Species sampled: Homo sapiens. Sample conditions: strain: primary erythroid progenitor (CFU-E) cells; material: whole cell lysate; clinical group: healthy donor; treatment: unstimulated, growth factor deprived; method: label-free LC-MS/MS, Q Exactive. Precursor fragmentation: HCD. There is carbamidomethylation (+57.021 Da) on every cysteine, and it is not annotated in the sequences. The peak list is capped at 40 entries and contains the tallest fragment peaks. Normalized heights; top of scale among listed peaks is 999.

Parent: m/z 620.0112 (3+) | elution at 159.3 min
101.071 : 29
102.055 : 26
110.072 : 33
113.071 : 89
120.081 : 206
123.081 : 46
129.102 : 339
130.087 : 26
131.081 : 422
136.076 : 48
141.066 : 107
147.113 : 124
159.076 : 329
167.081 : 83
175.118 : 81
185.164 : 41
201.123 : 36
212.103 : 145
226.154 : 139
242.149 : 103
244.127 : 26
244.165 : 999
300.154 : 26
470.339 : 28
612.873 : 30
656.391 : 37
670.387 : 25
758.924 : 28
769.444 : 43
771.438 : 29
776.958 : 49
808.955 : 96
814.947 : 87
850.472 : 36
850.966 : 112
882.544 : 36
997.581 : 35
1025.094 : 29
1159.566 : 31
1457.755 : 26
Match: ASASSTN[Deamidated]LKDILADLIPK (prob. 0.90)
PTMs: deamidation on N7; Formula: C81H140N20O29; Calculated monoisotopic mass: 1857.0095 Da; Mass error: +1.2 ppm; Explained intensity: 70%; Bonds covered: 9 of 17; Order taken from the database: A1-S2, S5-K9, A13-D14
Peaks accounted for: 129.102 -> y(1)-H2O+ | 130.087 -> y(1)-NH3+ | 131.081 -> a(2)+ | 141.066 -> b(2)-H2O+ | 147.113 -> y(1)+ | 159.076 -> b(2)+ | 212.103 -> b(3)-H2O+ | 226.154 -> y(2)-H2O+ | 244.127 -> int. KD | 244.165 -> y(2)+ | 300.154 -> int. LAD | 470.339 -> y(4)+ | 656.391 -> y(6)+ | 771.438 -> y(14)++ | 814.947 -> y(15)++ | 850.472 -> y(16)++ | 882.544 -> y(8)+ | 997.581 -> y(9)+